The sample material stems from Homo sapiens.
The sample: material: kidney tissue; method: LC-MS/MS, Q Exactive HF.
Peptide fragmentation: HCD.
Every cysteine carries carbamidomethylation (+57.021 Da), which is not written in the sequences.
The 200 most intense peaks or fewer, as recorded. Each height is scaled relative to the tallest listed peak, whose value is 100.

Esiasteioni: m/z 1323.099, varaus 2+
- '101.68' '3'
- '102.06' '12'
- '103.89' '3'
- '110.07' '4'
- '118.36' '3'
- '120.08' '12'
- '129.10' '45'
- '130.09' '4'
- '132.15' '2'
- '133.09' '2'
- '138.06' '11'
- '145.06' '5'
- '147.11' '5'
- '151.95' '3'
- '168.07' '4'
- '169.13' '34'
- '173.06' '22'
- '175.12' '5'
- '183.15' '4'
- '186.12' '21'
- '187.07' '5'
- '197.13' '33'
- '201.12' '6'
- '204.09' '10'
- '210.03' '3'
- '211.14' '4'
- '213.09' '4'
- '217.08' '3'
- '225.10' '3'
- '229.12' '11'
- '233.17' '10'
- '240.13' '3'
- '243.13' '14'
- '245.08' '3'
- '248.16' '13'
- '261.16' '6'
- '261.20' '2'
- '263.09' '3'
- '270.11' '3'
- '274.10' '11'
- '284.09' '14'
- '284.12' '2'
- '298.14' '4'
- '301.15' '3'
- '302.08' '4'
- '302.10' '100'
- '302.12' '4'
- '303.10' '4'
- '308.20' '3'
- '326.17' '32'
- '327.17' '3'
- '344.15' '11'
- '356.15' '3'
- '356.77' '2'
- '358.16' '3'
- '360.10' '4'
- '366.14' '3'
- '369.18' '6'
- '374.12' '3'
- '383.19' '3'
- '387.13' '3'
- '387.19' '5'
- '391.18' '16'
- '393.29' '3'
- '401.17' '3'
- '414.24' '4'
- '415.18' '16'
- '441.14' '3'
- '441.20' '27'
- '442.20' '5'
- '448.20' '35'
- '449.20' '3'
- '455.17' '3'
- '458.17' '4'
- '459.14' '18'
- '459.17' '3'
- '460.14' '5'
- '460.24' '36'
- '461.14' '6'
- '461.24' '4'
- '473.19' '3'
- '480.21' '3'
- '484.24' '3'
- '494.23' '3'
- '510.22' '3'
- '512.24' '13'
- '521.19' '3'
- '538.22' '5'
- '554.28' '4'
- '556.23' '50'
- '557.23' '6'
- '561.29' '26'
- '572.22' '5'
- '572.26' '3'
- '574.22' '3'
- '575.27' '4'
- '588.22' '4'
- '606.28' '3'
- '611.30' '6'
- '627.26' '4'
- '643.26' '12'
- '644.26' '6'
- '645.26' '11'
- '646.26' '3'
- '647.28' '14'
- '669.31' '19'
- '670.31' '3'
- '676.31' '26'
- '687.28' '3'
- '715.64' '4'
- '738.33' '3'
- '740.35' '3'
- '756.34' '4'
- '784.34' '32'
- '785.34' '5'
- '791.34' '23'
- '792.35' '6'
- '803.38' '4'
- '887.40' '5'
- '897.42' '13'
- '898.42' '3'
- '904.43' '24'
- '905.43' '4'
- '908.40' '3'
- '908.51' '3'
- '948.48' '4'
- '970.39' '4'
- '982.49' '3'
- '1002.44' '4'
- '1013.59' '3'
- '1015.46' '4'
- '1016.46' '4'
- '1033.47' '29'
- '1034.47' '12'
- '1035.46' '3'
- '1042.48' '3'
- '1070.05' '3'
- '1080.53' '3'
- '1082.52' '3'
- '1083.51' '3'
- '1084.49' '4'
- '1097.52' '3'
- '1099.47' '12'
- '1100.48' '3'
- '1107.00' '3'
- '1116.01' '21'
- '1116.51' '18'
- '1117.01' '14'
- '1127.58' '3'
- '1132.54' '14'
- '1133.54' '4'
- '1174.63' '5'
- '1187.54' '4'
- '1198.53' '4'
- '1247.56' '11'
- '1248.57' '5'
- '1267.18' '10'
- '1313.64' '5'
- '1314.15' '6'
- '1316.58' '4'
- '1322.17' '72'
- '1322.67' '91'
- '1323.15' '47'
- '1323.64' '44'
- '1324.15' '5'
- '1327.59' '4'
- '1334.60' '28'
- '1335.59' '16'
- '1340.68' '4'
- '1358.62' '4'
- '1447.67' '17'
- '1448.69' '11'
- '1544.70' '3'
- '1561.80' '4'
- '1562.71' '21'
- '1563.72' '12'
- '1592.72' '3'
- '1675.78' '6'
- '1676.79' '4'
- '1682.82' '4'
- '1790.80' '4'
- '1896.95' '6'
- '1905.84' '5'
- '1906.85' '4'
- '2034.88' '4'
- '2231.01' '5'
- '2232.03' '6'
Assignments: imm(E) 102.06 | a2 145.06 | int PV-CO 169.13 | b2 173.06 | int LP-CO 183.15 | int GK 186.12 | int GE 187.07 | int PV 197.13 | int LS 201.12 | int LP 211.14 | int VE 229.12 | int EL 243.13 | y2-H2O 245.08 | y2 263.09 | a3 274.10 | b3-H2O 284.09 | int GKD 301.15 | b3 302.10 | b3 isotope 303.10 | int PVE 326.17 | int PVE isotope 327.17 | int VED 344.15 | int ELD 358.16 | int EDD 360.10 | a4 387.19 | y3 391.18 | int DDLG 401.17 | int DLGK 414.24 | b4 415.18 | int PVED 441.20 | int PVED isotope 442.20 | y4 448.20 | y4 isotope 449.20 | int VEDD 459.17 | int EDDI 473.19 | a5 484.24 | b5-H2O 494.23 | b5 512.24 | int PVEDD 556.23 | int PVEDD isotope 557.23 | y5 561.29 | b6 611.30 | int PVEDDI 669.31 | int PVEDDI isotope 670.31 | y6 676.31 | b7 740.35 | y7 791.34 | y7 isotope 792.35 | y8-NH3 887.40 | y8 904.43 | y8 isotope 905.43 | b9 970.39 | y9-H2O 1015.46 | y9-H2O isotope 1016.46 | y9 1033.47 | y9 isotope 1034.47 | y20-H2O 2+ 1107.00 | y20 2+ 1116.01 | y20 2+ isotope 1116.51 | y20 2+ 2nd isotope 1117.01 | y10 1132.54 | y10 isotope 1133.54 | y11 1247.56 | y11 isotope 1248.57 | y12-H2O 1316.58 | y12 1334.60 | y12 isotope 1335.59 | y13 1447.67 | y13 isotope 1448.69 | y14-H2O 1544.70 | y14 1562.71 | y14 isotope 1563.72 | y15 1675.78 | y15 isotope 1676.79 | y16 1790.80 | y17 1905.84 | y17 isotope 1906.85 | y18 2034.88 | y20 2231.01
Candidates: {"DGELPVEDDIDLSDVELDDLGKDE": 0.99}
Mods: none
Chemical formula: C110H173N25O50
Monoisotopic mass: 2644.1763 Da
Order not shown by the fragments: D1-G2, D23-E24